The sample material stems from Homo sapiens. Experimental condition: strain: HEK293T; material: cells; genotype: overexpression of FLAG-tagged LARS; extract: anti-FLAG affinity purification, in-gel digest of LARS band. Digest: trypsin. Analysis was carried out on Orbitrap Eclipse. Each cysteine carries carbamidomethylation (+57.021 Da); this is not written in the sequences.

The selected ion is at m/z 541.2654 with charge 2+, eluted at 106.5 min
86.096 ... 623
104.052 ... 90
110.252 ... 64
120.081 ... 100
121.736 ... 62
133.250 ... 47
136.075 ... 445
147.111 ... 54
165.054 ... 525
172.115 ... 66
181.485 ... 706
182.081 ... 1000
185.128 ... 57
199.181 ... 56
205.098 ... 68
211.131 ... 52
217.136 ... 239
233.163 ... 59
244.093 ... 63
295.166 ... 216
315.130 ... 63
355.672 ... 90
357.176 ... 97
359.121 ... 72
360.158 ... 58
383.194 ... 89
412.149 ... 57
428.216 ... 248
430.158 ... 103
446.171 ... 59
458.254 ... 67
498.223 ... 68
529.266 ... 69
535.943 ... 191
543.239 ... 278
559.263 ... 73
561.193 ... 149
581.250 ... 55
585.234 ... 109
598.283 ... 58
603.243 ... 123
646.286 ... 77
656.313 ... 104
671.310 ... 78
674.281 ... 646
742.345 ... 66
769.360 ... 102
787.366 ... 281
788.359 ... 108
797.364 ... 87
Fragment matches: 182.081 is y1, 295.166 is y2, 360.158 is b3, 603.243 is b6, 674.281 is b7, 787.366 is b8, 585.234 is b6-H2O, 769.360 is b8-H2O, 217.136 is a2, 646.286 is a7, 185.128 is int. AL, 244.093 is int. DAG, 315.130 is int. AGDA, 357.176 is int. IDAG, 359.121 is int. DAGD, 86.096 is imm(L/I), 104.052 is imm(M), 136.075 is imm(Y)
Putative IDs: {"MIDAGDALIY": "99%"}
Elemental formula: C48H76N10O16S; Monoisotopic mass: 1080.5161 Da; Precursor mass error: +0.1 ppm; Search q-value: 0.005; Protein match: Leucine--tRNA ligase, cytoplasmic (LARS1, Q9P2J5); Protein's organism: Homo sapiens